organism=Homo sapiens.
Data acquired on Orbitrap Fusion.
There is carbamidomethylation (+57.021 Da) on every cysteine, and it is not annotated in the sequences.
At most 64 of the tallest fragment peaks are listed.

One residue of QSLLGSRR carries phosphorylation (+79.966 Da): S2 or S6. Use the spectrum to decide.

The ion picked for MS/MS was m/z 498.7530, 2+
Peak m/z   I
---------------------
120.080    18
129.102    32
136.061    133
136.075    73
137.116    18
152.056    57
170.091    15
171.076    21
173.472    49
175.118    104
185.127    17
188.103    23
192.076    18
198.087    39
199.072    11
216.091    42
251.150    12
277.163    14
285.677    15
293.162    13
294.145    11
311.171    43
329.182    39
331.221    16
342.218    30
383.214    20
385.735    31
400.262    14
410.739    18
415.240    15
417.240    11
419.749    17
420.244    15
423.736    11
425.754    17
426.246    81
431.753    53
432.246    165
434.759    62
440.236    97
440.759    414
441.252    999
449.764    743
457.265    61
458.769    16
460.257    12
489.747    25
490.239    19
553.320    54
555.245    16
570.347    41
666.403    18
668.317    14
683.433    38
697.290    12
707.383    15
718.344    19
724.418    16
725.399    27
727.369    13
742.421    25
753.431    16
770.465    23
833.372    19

Site: S6. Peptide: QSLLGS(+79.97)RR. b2 at 216.091, b3 at 329.182 and y4 at 555.245 can be explained by S6 but not by S2.

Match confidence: near certain
Fragment ions:
precursor-H3PO4^2+ 449.764
y1 175.118
y4-H3PO4 457.265
b3-H2O 311.171
b2 216.091
y5-H3PO4 570.347
b3 329.182
b2-H2O 198.087
y6-H3PO4 683.433
y7-H3PO4^2+ 385.735
y6-H3PO4^2+ 342.218
precursor-H2O^2+ 489.747
a2 188.103
y7-H3PO4 770.465
precursor-NH3^2+ 490.239
b7-H3PO4 724.418
y2 331.221
y4 555.245
y5-H3PO4^2+ 285.677
y5 668.317
b2-NH3 199.072